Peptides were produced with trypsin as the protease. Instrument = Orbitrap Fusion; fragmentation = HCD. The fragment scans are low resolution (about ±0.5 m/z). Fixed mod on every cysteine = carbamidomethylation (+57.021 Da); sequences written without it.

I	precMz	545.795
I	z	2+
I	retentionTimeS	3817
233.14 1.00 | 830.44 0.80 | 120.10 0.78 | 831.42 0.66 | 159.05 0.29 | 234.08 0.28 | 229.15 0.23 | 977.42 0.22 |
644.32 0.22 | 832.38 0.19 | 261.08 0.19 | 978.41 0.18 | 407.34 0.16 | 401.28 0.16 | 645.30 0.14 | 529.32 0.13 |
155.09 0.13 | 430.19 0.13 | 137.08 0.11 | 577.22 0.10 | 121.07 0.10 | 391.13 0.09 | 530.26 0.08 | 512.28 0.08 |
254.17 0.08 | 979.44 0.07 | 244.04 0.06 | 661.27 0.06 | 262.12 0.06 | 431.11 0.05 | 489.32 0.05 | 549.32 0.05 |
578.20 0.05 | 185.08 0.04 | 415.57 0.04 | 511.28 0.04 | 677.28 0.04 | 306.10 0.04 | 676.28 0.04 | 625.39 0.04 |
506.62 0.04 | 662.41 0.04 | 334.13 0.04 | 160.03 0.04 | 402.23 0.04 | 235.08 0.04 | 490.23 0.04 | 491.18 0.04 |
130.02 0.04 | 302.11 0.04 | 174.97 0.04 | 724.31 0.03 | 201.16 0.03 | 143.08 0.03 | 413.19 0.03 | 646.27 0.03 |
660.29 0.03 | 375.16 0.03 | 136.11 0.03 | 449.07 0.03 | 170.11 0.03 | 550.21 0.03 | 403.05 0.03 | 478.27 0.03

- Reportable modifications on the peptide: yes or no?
  Yes. Modification(s): a heavy SILAC label on K8.

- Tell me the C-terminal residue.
  Residue: lysine (K).

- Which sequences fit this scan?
  LFWDQFVK(+8)
ID confidence: near certain, 99%
Competing matches: none in contention

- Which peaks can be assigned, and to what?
  120.10 (Imm-F), 137.08 (y1-H2O), 155.09 (y1), 159.05 (Imm-W), 233.14 (a2), 254.17 (y2), 261.08 (b2), 401.28 (y3), 402.23 (y3 iso1), 430.19 (b3-NH3), 489.32 (y7²⁺), 511.28 (y4-H2O), 512.28 (y4-NH3), 529.32 (y4), 644.32 (y5), 830.44 (y6), 977.42 (y7)

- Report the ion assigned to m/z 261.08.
  m/z 261.08 is assigned as b2, that is, the first 2 residues (LF), charge 1+.

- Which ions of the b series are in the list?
  b2.

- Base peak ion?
  The ion observed at m/z 233.14 is a2. It represents the first 2 residues (LF), charge 1+, minus CO.